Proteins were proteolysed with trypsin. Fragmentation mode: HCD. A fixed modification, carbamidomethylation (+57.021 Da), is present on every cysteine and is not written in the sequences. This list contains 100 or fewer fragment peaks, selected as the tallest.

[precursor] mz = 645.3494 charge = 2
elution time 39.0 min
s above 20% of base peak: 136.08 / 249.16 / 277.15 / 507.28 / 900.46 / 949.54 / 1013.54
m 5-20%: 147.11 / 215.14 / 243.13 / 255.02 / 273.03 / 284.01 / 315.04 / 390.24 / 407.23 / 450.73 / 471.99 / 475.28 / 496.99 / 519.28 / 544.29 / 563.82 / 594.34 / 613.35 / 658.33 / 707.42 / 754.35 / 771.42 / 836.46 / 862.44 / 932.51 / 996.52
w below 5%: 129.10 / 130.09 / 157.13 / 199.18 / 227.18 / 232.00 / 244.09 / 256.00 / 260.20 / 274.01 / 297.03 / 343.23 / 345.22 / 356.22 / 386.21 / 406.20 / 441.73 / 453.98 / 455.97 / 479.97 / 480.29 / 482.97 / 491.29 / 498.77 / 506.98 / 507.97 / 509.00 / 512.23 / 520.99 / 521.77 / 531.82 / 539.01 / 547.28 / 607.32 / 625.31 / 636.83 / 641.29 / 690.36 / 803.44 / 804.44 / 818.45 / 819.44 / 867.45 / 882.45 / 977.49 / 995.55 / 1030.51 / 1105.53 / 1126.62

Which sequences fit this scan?
YIIELNHM(ox)IK - firm

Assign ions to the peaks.
m/z 147.11: y1
m/z 260.20: y2
m/z 407.23: y3
m/z 544.29: y4
m/z 658.33: y5
m/z 771.42: y6
m/z 386.21: y6++
m/z 900.46: y7
m/z 450.73: y7++
m/z 1013.54: y8
m/z 507.28: y8++
m/z 1126.62: y9
m/z 563.82: y9++
m/z 277.15: b2
m/z 390.24: b3
m/z 519.28: b4
m/z 1030.51: b8
m/z 129.10: y1-H2O
m/z 130.09: y1-NH3
m/z 343.23: y3-CH4SO
m/z 480.29: y4-CH4SO
m/z 594.34: y5-CH4SO
m/z 707.42: y6-CH4SO
m/z 836.46: y7-CH4SO
m/z 882.45: y7-H2O
m/z 441.73: y7-H2O++
m/z 949.54: y8-CH4SO
m/z 996.52: y8-NH3
m/z 475.28: y8-CH4SO++
m/z 531.82: y9-CH4SO++
m/z 249.16: a2
m/z 491.29: a4
m/z 613.35: precursor-CH4SO++
m/z 636.83: precursor-NH3++
m/z 199.18: int(II-CO)
m/z 215.14: int(IE-CO)
m/z 227.18: int(II)
m/z 243.13: int(IE)
m/z 356.22: int(IIE)
m/z 512.23: int(LNHM(ox))
m/z 136.08: immonium Y